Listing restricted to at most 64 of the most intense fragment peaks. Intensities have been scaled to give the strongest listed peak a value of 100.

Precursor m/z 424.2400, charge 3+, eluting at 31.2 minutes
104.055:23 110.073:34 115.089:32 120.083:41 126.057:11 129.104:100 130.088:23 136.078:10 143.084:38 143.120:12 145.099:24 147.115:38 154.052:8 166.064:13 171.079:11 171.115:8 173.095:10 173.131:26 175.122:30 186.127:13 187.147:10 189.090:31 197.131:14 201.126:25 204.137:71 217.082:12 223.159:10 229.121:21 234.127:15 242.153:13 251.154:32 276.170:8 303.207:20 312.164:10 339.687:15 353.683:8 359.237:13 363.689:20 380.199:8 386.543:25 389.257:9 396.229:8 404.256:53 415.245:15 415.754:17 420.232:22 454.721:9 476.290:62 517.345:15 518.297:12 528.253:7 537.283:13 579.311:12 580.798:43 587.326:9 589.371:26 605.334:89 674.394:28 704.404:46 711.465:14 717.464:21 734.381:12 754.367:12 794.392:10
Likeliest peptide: LHEKDMITVGK
Probability correct: 0.99
PTMs: none
Formula: C55H95N15O17S
Mass error: +18.1 ppm
Explained intensity: 34%
Cleavages seen: 9 of 10
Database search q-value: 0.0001
Protein: Glutamyl-tRNA(Gln) amidotransferase subunit A (gatA, A0A1D2L951)
Residues: 109-119
Species: Brochothrix thermosphacta
Residues the ladder does not order: K4-D5
Peak assignments: {"104.055": "Imm-M", "110.073": "Imm-H", "129.104": "y1-H2O", "130.088": "y1-NH3", "147.115": "y1", "186.127": "y2-H2O", "204.137": "y2", "223.159": "a2", "251.154": "b2", "303.207": "y3", "312.164": "b5++", "380.199": "b3", "386.543": "y10+++", "404.256": "y4", "517.345": "y5", "579.311": "y10++", "754.367": "b6"}

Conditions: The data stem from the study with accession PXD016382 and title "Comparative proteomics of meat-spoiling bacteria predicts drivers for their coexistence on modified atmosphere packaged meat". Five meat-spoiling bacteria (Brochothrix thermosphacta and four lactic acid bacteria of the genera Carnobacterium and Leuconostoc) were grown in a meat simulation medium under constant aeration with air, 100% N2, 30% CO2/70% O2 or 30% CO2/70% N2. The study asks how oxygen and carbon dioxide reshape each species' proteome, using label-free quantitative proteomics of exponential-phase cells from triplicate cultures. Conditions of this sample: material: bacterial cells; medium: meat simulation medium; time: exponential growth phase. Digested with trypsin. The peptide ions were fragmented by HCD; the mass spectrometer was Q Exactive HF-X.